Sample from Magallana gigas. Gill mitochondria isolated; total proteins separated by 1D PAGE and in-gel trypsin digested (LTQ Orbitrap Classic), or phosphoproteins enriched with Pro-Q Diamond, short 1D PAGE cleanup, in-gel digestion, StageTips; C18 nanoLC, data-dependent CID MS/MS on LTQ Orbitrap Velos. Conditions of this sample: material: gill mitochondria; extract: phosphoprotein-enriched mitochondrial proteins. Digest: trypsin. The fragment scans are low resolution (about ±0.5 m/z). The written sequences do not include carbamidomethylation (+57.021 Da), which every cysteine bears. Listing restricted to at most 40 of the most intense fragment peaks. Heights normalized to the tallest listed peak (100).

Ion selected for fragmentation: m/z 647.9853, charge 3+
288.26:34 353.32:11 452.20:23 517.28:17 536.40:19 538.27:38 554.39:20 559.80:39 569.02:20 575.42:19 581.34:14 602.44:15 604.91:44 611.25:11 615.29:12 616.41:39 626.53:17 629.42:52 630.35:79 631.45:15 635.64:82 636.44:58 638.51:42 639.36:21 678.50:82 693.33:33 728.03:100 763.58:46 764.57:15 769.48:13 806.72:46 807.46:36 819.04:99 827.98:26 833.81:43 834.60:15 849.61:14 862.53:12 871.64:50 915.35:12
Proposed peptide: EAESAVFHHQLFEELR [almost certain]
Modifications: none
Peak identities:
ion	m/z
y2	288.26
y8++	536.40
b10++	569.02
y9++	604.91
y10++	678.50
y5	693.33
y11++	728.03
y12++ or b13++	763.58
y6	806.72
b14++	827.98
y14-H2O++	862.53
y14++ or b8	871.64